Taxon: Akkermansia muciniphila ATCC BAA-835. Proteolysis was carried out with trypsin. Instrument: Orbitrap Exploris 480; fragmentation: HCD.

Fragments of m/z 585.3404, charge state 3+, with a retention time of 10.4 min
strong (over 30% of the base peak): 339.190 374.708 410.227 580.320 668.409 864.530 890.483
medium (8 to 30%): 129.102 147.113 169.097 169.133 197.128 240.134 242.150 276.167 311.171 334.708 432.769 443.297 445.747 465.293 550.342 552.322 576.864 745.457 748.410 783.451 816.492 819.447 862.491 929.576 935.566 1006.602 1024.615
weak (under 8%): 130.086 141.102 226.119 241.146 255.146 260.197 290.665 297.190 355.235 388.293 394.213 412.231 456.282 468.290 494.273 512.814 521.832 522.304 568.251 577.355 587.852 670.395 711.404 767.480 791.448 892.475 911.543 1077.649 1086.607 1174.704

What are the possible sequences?
RAPSPAPAAAPVPQPAKK (firm, 99%)

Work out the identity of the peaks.
864.530 y8, 580.320 b6, 668.409 y6, 374.708 b8++, 410.227 b9++, 339.190 b7++, 890.483 b10, 443.297 y4, 819.447 b9, 748.410 b8, 240.134 APA internal, 169.133 PV-CO internal, 935.566 y9, 445.747 b10++, 129.102 y1-H2O, 169.097 AP internal, 1006.602 y10, 432.769 y8++, 862.491 a10, 334.708 y6++, 147.113 y1, 552.322 a6, 197.128 PV internal, 311.171 APAA internal, 587.852 y12++, 297.190 PAK internal, 141.102 AP-CO internal, 468.290 y9++, 412.231 b4, 226.119 PQ internal, 130.086 y1-NH3, 255.146 b5++, 791.448 a9, 1077.649 y11, 1086.607 b12, 767.480 y7, 1174.704 y12, 290.665 b6++, 522.304 PQPAK internal, 494.273 b11++
Likely co-fragmented peptide: AGILANKDKIK/2 at m/z 585.86, with 242.150 b3, 260.197 y2, 355.235 b4, 388.293 y3, 745.457 y6, 816.492 y7, 929.576 y8, 1024.615 b10